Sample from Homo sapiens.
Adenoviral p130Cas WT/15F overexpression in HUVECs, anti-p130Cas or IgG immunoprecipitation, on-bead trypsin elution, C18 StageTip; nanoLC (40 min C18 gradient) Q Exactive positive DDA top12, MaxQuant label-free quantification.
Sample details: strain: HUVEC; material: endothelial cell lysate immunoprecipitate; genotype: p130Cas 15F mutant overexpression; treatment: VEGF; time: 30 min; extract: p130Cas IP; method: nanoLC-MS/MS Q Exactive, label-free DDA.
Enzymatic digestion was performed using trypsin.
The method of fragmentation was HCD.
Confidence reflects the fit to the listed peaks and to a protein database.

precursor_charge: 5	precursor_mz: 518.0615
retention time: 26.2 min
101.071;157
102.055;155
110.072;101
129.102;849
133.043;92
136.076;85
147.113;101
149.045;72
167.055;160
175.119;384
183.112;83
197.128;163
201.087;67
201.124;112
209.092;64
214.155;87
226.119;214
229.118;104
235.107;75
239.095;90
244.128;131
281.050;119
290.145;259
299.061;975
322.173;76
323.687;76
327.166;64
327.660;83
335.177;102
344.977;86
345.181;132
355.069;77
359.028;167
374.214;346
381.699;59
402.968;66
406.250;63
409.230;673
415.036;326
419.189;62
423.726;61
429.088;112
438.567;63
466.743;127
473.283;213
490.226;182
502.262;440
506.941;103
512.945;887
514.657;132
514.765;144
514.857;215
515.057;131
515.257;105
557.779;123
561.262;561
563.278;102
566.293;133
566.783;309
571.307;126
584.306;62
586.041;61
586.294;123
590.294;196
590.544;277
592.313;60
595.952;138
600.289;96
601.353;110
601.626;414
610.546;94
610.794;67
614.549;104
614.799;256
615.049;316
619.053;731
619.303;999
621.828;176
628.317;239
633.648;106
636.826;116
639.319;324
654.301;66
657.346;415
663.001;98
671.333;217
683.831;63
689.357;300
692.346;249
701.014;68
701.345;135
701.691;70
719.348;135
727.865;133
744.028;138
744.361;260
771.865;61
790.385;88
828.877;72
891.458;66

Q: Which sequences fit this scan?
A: LDKENALDRAEQAEADKKAAEDR (confident)

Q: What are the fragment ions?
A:
ion	m/z
Imm-Q	101.071
Imm-E	102.055
y1	175.119
a2	201.124
b2	229.118
y2	290.145
b6-H2O^2	327.166
b6-NH3^2	327.660
y9^3	335.177
y6^2	345.181
y7^2	409.230
y3	419.189
y8^2	466.743
y4	490.226
y9^2	502.262
prec-NH3^5	514.657
prec-NH3^5 iso1	514.857
prec-NH3^5 iso2	515.057
prec-NH3^5 iso3	515.257
y10-H2O^2	557.779
y5	561.262
y15^3	563.278
y10^2	566.783
y16^3	601.626
b11^2	628.317
y17^3	639.319
y18^3	663.001
b6	671.333
b12-NH3^2	683.831
y6	689.357
b12^2	692.346
y19^3	701.014
y19^3 iso1	701.345
b13-NH3^2	719.348
b13^2	727.865
y20^3	744.028
y20^3 iso1	744.361